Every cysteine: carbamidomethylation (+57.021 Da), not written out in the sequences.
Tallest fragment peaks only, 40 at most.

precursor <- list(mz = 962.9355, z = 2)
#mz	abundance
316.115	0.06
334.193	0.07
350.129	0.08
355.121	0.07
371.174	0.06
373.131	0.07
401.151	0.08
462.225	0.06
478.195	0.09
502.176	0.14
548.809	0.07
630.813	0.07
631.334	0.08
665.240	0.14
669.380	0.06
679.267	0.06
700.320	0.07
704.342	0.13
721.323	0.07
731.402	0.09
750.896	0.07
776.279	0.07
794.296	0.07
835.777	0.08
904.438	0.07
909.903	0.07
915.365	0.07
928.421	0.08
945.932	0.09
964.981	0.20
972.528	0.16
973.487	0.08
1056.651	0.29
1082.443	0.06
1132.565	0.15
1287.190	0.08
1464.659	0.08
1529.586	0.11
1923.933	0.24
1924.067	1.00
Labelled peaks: 972.528 (y9), 1132.565 (y10 +C), 630.813 (y11++ +Q), 316.115 (b3 +EDA), 373.131 (b4 +G), 502.176 (b5 +E), 665.240 (b6 +Y), 355.121 (b4-H2O), 776.279 (b7-NH3)
Call: EDAGEYQCEISNPVSVK [90%]
Theoretical neutral mass: 1923.8520 Da
Precursor error: +2.3 ppm
Share of listed intensity explained: 20%
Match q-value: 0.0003
Measured neutral mass: 1923.856 Da

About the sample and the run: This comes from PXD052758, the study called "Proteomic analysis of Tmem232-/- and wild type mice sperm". The sample comes from Mus musculus. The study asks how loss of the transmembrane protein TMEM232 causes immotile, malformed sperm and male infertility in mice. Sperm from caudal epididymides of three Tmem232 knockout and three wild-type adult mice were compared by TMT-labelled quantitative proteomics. Conditions of this sample: material: sperm from caudal epididymis; time: 8 weeks old; multiplexed genotypes: Tmem232 knockout and wild type. The sample was digested using trypsin. MS used: timsTOF Pro. Note that fragments of known charge are reported as if singly charged.